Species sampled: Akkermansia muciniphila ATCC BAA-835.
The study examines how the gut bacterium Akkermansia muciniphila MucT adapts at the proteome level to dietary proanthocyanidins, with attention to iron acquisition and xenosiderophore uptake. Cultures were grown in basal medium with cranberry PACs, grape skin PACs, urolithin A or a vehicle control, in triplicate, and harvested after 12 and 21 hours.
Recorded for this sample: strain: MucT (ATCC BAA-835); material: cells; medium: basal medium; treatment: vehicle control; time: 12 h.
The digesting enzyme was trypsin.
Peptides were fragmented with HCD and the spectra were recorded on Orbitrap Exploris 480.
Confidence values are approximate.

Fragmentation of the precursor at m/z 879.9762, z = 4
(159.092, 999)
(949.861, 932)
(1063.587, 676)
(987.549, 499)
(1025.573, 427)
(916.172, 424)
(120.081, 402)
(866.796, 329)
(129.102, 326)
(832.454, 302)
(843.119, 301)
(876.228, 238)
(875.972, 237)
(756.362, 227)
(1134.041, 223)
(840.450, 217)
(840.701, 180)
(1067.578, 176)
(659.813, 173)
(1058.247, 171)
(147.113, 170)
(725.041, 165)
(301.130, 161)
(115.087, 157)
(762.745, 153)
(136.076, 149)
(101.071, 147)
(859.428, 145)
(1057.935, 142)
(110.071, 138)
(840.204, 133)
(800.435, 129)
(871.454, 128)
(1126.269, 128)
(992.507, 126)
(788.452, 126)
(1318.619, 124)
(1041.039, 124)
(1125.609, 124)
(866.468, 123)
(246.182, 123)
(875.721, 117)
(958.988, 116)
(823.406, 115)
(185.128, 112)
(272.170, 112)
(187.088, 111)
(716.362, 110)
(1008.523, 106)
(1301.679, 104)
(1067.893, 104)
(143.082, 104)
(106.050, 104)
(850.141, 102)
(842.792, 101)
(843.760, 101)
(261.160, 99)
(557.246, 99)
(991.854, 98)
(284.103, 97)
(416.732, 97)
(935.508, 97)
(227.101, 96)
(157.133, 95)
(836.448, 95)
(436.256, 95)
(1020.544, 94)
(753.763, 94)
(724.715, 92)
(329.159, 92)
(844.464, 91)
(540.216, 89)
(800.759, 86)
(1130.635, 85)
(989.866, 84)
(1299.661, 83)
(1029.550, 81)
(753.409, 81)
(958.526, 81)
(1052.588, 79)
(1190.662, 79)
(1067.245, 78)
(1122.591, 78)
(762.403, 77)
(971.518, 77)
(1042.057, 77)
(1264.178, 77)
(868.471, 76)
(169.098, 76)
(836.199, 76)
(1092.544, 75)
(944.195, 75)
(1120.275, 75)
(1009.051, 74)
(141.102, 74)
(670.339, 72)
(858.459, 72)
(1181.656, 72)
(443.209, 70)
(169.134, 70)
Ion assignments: 101.07 -> imm Q, 115.09 -> a2+, 120.08 -> imm F, 129.10 -> y1-H2O+, 136.08 -> imm Y, 143.08 -> b2+, 147.11 -> y1+, 159.09 -> imm W, 227.10 -> internal-PE, 246.18 -> y2+, 301.13 -> internal-WN, 329.16 -> b3+, 416.73 -> y8++, 443.21 -> b4+, 540.22 -> b5-NH3+, 557.25 -> b5+, 670.34 -> b6+, 753.76 -> y19+++, 832.45 -> y8+, 875.72 -> precursor-NH3++++, 875.97 -> precursor-NH3++++ isotope, 876.23 -> precursor-NH3++++ 2nd isotope, 916.17 -> y23+++, 949.86 -> y24+++, 987.55 -> y25+++, 1025.57 -> y26+++, 1063.59 -> y27+++, 1067.58 -> b27+++, 1125.61 -> y28+++
Suggested sequence: AAWNNITPQFDKLRERYLNQILPEAFAAVK
How sure: 90%
Mods: none
Chemical formula: C162H250N44O44
Monoisotopic mass: 3515.8678 Da
Error: +2.3 ppm
Intensity explained: 48%
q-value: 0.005
Protein match: Protein translocase subunit SecA (secA, B2UPV6)
Protein positions: 112-141
Species: Akkermansia muciniphila
Order not shown by the fragments: P8-D11, K12-L22, P23-A27